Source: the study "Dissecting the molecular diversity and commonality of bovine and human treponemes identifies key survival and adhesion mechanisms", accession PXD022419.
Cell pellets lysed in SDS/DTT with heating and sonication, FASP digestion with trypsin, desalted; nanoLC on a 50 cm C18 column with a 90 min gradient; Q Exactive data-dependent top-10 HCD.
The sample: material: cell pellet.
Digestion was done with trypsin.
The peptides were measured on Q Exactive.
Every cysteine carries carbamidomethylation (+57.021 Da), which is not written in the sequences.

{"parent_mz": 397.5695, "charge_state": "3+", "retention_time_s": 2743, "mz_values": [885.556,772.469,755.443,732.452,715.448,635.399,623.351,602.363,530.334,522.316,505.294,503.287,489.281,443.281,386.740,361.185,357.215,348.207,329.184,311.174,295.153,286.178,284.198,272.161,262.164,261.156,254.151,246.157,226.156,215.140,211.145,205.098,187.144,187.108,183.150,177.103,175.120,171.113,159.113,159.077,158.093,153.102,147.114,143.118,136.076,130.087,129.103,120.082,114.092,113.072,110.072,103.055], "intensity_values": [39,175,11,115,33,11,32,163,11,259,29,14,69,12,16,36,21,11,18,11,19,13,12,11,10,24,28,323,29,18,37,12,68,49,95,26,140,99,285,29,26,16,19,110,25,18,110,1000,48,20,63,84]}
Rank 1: FGTLGILKDAR
Probability correct: 99%
Modified residues: none | Elemental formula: C54H91N15O15 | Theoretical neutral mass: 1189.6819 Da | Explained intensity: 70% | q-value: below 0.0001 | Precursor neutral mass: 1189.687 Da
Annotated peaks: y1 at 175.120, y2 at 246.157, y3 at 361.185, y4 at 489.281, y5 at 602.363, y6 at 715.448, y7 at 772.469, y7(2+) at 386.740, y8 at 885.556, y8(2+) at 443.281, y10(2+) at 522.316, b2 at 205.098, y1-NH3 at 158.093, y7-NH3 at 755.443, a2 at 177.103, internal LG-CO at 143.118, internal GT at 159.077, internal LG at 171.113, internal TL-CO at 187.144, internal TL at 215.140, internal GTL-H2O at 254.151, internal GTL at 272.161, internal LGI at 284.198, internal GTLG at 329.184, internal LKD at 357.215, immonium F at 120.082